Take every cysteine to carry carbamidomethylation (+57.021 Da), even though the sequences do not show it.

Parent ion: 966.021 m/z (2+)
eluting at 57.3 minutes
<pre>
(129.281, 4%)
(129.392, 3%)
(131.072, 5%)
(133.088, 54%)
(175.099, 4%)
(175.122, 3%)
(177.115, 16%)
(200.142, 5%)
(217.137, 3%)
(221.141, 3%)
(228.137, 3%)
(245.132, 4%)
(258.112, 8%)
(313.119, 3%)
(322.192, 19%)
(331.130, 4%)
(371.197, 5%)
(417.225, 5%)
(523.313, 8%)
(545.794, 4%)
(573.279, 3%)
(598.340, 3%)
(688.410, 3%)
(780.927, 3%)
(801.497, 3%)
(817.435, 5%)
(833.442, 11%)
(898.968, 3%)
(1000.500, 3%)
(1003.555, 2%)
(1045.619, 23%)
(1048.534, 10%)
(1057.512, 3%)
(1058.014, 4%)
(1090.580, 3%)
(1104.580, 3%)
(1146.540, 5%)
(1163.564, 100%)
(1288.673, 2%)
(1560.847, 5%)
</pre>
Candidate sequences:
1) QEIPLFVNADVTNITEK (0.60)
2) anything else (0.40)
Neutral mass: 1930.027 Da
What each peak is:
258.112,b2
371.197,b3
780.927,y14 2+
1560.847,y14

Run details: Conditions of this sample: material: bacterial cells; medium: meat simulation medium; time: exponential growth phase. Proteolysis was carried out with trypsin. Data were collected with HCD fragmentation on Q Exactive HF-X.